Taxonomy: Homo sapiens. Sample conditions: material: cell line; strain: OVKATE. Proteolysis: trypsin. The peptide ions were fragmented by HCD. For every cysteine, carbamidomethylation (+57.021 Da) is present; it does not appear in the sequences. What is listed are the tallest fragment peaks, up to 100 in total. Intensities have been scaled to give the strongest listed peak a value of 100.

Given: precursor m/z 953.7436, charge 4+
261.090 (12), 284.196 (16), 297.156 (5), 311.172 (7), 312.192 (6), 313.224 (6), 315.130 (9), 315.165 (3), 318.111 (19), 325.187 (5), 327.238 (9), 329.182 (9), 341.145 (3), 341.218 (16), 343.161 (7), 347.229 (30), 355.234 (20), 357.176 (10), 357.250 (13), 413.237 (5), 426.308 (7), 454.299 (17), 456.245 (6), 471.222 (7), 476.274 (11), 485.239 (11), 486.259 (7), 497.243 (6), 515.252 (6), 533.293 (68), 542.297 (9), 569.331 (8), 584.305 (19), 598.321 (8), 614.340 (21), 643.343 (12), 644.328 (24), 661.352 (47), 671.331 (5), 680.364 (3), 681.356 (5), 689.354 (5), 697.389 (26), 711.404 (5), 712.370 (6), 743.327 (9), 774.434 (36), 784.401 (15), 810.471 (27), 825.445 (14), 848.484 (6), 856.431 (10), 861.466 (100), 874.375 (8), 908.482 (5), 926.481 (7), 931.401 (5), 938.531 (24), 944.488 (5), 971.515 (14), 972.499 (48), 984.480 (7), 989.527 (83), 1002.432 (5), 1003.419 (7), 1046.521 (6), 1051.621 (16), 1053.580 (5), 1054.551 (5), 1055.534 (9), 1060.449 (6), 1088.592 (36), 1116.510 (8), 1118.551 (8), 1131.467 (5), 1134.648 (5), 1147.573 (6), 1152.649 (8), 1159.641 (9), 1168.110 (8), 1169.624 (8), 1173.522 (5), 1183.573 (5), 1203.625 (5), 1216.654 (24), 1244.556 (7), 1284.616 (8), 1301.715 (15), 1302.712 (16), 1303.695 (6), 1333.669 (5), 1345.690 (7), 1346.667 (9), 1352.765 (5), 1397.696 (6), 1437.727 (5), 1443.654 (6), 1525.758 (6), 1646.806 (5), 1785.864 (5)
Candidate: IIGAVDQIQLTQAQLEERQAEMEGAVQSIQGELSK with an M+1 precursor
Match confidence: 0.75
Lower-ranked matches: IIGAVDQIQLTQ(+0.98)AQLEERQAEMEGAVQSIQGELSK (0.05)
Annotation for the first candidate: EM internal = 261.09, b3 = 284.20, VQS-H2O internal = 297.16, QSI-H2O internal = 311.17, QGE internal = 315.13, VQS internal = 315.17, MEG internal = 318.11, a4 = 327.24, QSI internal = 329.18, IGAV internal = 341.22, VDQ internal = 343.16, y3 = 347.23, b4 = 355.23, DQI internal = 357.18, a5 = 426.31, b5 = 454.30, VDQI internal = 456.25, y4 = 476.27, DQIQ internal = 485.24, y9-H2O 2+ = 486.26, y5 = 533.29, b6 = 569.33, y6-H2O = 643.34, y6-NH3 = 644.33, y6 = 661.35, b7-NH3 = 680.36, b7 = 697.39, y7 = 774.43, b8 = 810.47, y8 = 861.47, b9 = 938.53, y9-H2O = 971.52, y9-NH3 = 972.50, y9 = 989.53, b10 = 1051.62, y10 = 1088.59, b11-H2O = 1134.65, b11 = 1152.65, y11 = 1159.64, b21 2+ = 1168.11, y12 = 1216.65, y13 = 1345.69
Likely interfering peptide: ISSLM(+15.99)HVPPSLFTEPNEISQYLPIK, charge 3, m/z 952.83; its peaks: y3 = 357.25, b7 = 784.40, y7 = 848.48, y11 = 1301.72